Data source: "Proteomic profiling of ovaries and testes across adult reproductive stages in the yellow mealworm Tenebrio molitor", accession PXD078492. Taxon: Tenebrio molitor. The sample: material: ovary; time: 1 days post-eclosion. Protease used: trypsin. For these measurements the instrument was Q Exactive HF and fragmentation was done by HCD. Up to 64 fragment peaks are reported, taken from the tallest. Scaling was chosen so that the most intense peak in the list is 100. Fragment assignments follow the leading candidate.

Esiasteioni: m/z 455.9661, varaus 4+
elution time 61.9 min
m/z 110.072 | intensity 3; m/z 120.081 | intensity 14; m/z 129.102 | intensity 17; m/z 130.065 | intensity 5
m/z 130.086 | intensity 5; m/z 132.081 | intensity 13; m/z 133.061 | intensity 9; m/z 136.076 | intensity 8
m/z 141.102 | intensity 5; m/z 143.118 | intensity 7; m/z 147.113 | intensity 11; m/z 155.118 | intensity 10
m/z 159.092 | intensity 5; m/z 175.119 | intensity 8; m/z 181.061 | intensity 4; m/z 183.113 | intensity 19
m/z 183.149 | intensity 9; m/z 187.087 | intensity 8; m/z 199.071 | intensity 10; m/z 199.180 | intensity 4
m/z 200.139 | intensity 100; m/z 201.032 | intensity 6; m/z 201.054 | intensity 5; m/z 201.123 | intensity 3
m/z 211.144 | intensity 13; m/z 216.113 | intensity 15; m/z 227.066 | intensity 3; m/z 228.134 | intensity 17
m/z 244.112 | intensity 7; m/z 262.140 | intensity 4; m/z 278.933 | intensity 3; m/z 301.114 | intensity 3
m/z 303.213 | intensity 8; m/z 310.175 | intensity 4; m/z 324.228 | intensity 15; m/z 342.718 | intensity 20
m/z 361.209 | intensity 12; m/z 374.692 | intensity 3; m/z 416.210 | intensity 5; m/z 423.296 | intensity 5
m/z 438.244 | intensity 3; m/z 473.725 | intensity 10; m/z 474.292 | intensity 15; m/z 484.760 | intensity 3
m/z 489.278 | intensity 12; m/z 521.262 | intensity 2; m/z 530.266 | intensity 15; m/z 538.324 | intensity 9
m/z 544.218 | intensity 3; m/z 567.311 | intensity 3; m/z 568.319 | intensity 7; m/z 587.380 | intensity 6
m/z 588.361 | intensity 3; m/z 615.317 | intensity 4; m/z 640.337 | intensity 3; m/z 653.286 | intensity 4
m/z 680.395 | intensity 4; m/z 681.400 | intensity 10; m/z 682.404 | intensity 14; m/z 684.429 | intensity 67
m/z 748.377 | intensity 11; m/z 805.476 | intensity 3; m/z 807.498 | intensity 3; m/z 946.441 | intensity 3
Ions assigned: y_1 = 175.119 | y_2 = 303.213 | y_4 = 489.278 | y_6 = 748.377 | y_6^2 = 374.692 | b_4 = 544.218 | W immonium = 159.092
Potential peptides:
  (+57.02)-GWDQGLLDMC(+57.02)VGEKR (outside chance, 15%)
  GWDQGLLDM(+57.02)C(+57.02)VGEKR (outside chance, 10%)
  GWDQGLLD(+57.02)MC(+57.02)VGEKR (outside chance, 5%)
  other (favoured, 70%)
The site of the modification is ambiguous.
Measured neutral mass: 1819.835 Da